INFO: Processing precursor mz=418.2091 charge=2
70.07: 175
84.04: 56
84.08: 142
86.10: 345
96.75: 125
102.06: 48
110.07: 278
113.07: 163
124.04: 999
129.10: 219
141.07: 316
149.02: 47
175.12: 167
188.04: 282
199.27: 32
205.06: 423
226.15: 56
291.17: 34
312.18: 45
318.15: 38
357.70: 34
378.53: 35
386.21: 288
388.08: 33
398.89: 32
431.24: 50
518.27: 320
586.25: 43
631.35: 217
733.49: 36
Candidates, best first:
  GM[+15.9949]LSQQR	99%
Mods: oxidation on M2
Formula: C32H58N12O12S
Calculated mass: 834.4018 Da
Matched intensity: 44%
Protein match: Aminopeptidase (TRIADDRAFT_63531, B3RHX6)
Protein positions: 586-592
Observed mass: 834.404 Da
Order taken from the database: G1-M2
Interpreted peaks: 175.12: y1, 431.24: y3, 518.27: y4, 631.35: y5, 205.06: b2, 318.15: b3, 141.07: b2-CH4SO, 386.21: p-CH4SO++, 84.04: immonium Q-NH3, 86.10: immonium L/I

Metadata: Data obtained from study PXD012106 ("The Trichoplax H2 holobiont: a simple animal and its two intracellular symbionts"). Species: Trichoplax sp. H2. Sample conditions: material: whole animals. Digest: trypsin. Spectra were acquired by HCD fragmentation; the instrument was Q Exactive.